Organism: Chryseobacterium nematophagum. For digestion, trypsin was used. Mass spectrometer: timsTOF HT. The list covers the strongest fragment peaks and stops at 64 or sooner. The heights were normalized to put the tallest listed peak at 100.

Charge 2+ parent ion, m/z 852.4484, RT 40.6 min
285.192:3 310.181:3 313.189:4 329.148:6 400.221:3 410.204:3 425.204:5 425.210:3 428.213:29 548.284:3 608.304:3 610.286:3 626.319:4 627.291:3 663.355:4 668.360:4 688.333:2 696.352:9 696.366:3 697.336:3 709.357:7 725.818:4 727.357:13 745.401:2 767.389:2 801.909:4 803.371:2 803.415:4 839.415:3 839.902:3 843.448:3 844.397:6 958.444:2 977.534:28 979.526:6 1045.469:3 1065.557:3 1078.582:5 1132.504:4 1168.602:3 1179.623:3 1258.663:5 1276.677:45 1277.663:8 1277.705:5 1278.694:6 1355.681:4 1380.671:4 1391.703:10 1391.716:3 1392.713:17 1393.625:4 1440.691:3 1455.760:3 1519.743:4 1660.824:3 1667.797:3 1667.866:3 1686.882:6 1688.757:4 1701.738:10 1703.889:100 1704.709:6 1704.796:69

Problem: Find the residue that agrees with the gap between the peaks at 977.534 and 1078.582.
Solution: Difference 101.048, in line with threonine (T) (residue mass 101.048).

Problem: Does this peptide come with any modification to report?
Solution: The answer is yes: deamidation on N5.

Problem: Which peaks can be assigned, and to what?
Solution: 310.181 = y2+, 425.204 = y3+, 767.389 = y6+, 977.534 = y8+, 1078.582 = y9+, 1179.623 = y10+, 1276.677 = y11+, 1391.703 = y12+, 696.352 = y12++, 313.189 = b4+, 428.213 = b5+, 626.319 = b7+, 727.357 = b8+, 1065.557 = b11+, 1258.663 = y11-H2O+, 410.204 = b5-H2O+, 608.304 = b7-H2O+, 709.357 = b8-H2O+, 285.192 = a4+, 400.221 = a5+, 843.448 = parent-H2O++, 1703.889 = parent+, 329.148 = internal GGVN[+0.9840], 668.360 = internal PIQTID, 1392.713 = y12+ isotope

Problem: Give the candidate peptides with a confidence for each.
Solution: VGGVN[+0.9840]PTTPIQTIDYK (99%)